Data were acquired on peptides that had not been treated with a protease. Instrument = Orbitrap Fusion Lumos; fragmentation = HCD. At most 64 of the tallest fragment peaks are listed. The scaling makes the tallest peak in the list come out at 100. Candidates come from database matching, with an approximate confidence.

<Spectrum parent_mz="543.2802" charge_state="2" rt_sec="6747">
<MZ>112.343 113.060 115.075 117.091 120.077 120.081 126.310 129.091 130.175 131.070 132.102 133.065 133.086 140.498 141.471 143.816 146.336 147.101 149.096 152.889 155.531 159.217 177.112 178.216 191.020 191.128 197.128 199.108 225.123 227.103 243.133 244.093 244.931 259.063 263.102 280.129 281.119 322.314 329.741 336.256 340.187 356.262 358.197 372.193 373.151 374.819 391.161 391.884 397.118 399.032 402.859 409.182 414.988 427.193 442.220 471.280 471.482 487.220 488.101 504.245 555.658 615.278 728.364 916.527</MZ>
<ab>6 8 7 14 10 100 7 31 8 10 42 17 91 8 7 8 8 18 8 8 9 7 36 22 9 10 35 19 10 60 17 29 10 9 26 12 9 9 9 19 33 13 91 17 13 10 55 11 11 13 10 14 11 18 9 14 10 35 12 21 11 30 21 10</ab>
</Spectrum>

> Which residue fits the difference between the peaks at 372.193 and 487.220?
Here the gap is 115.027, a match for aspartate (D) with its residue mass of 115.027.

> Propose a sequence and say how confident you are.
1) [Gln->pyro-Glu]-QLFDQIPEL, 0.95

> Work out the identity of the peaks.
y1 (132.102); y3 (358.197); y4 (471.280); b2 (225.123); b3 (372.193); b4 (487.220); b5 (615.278); b6 (728.364); y2-H2O (243.133); y3-H2O (340.187); a2 (197.128); int(FDQ) (391.161); int(LFDQ) (504.245); imm. F (120.081)